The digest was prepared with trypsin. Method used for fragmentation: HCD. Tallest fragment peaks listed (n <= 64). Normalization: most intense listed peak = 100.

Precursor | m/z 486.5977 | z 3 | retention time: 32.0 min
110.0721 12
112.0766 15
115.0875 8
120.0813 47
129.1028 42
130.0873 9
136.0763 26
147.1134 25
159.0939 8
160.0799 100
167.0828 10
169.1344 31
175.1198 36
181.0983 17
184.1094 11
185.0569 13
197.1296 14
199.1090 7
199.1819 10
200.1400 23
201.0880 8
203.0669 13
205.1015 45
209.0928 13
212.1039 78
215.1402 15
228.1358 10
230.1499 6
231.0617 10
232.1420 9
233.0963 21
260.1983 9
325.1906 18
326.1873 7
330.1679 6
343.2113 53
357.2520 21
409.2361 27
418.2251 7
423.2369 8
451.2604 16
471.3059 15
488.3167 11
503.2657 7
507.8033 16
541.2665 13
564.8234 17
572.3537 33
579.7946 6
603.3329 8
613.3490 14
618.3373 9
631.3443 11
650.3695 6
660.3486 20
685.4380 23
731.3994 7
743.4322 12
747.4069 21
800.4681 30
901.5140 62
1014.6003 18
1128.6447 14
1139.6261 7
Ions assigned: 175.1198 y1 | 343.2113 y3 | 471.3059 y4 | 572.3537 y5 | 685.4380 y6 | 800.4681 y7 | 901.5140 y8 | 451.2604 y8++ | 1014.6003 y9 | 507.8033 y9++ | 1128.6447 y10 | 564.8234 y10++ | 613.3490 y11++ | 409.2361 y11+++ | 233.0963 b2 | 326.1873 y3-NH3 | 205.1015 a2 | 325.1906 internal PNI | 330.1679 internal ITD | 541.2665 internal PNITD
Best candidate: MTPNITDITKPAR
Confidence in the match: very strong
Also possible: none in contention
Mods: none
Molecular formula: C62H108N18O20S
Theoretical neutral mass: 1456.7708 Da
Matched intensity: 39%
Backbone bonds with an ion: 10 of 12
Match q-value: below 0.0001
Observed mass: 1456.771 Da
Stretches of unproven order: M1-T2, P11-A12